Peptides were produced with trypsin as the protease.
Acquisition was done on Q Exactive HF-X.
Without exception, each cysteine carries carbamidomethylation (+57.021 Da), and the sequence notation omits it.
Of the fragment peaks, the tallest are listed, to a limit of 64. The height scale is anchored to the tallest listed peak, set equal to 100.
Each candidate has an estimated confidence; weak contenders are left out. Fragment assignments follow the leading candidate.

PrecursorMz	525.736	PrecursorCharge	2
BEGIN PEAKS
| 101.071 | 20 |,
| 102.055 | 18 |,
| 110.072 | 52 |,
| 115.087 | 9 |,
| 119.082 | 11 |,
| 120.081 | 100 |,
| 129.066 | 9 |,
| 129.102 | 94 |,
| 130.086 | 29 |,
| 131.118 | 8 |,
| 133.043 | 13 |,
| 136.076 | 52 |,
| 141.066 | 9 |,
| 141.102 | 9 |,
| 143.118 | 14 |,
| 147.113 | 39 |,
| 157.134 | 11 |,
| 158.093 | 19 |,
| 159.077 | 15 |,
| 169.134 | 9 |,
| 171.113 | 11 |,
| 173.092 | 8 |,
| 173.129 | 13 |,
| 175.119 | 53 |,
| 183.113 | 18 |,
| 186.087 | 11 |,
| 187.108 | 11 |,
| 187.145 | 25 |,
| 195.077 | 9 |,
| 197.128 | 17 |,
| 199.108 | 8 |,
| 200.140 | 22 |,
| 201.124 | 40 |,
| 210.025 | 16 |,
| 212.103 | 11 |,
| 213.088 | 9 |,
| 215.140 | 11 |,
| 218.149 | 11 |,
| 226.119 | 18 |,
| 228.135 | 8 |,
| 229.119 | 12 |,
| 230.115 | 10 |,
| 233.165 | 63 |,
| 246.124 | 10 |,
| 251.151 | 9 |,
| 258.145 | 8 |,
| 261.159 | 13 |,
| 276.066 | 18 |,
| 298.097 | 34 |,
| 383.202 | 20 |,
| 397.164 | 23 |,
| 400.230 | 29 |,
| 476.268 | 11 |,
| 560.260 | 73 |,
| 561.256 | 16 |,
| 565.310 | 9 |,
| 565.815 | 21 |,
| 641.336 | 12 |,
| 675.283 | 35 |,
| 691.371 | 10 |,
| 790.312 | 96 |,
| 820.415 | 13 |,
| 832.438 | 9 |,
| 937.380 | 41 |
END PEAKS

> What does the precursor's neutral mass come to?
Applying (m/z − 1.00728) × 2 yields 1049.457 Da.

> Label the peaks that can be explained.
imm Q at 101.07 | imm F at 120.08 | imm C(cam) at 133.04 | y1-NH3 at 158.09 | y1 at 175.12 | a2 at 233.17 | b2 at 261.16 | y3-NH3 at 383.20 | y3 at 400.23 | y4 at 560.26 | y5 at 675.28 | y6 at 790.31 | y7 at 937.38

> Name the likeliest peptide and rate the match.
LFDDCPQR
Chance of being right: 99%

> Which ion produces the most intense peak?
m/z 120.081, ion imm F, the immonium ion of phenylalanine.

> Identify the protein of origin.
DUF7042 domain-containing protein (DPMN_089898, A0A9D4KYQ6, Dreissena polymorpha), residues 143 to 150.

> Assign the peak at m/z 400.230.
Identity of m/z 400.230: y3 - the last 3 residues (PQR), charge 1+.

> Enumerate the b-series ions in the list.
b2.